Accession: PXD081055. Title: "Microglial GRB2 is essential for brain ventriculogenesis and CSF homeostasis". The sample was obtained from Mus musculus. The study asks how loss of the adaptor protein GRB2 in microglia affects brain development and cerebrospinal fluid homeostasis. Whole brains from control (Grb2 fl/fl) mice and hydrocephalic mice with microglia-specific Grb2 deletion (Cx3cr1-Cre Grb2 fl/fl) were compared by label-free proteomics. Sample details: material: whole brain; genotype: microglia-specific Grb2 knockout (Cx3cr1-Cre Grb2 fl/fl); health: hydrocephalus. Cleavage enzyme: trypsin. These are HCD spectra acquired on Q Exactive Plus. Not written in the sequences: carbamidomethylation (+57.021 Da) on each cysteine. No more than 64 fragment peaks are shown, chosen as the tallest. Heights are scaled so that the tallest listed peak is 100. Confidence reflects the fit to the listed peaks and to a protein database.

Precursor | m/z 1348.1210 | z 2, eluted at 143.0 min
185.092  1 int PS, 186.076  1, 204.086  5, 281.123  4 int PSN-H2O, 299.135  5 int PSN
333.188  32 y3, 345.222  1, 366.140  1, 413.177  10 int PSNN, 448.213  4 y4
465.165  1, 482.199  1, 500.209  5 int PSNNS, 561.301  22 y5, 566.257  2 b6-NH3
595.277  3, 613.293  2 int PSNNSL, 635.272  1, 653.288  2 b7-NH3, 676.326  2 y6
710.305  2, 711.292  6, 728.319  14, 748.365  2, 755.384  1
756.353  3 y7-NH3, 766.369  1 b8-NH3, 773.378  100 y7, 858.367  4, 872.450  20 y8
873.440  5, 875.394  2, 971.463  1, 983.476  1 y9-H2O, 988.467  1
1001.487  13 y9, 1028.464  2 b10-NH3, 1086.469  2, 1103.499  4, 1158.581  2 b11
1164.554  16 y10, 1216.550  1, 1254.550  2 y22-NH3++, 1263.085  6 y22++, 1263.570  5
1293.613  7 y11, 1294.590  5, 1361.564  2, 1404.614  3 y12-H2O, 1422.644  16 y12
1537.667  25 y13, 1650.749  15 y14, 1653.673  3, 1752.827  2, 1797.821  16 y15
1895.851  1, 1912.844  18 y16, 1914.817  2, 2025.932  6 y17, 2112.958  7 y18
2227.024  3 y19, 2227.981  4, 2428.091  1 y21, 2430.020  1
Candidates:
  GLPSNNSLDFLDEEYEVPDLDGTR	99%
Modified residues: none | Calculated mass: 2694.2297 Da | Cleavages seen: 19 of 23 | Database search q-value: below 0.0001 | Residues whose order the peaks leave open: G1-L2, S4-N5, G22-R24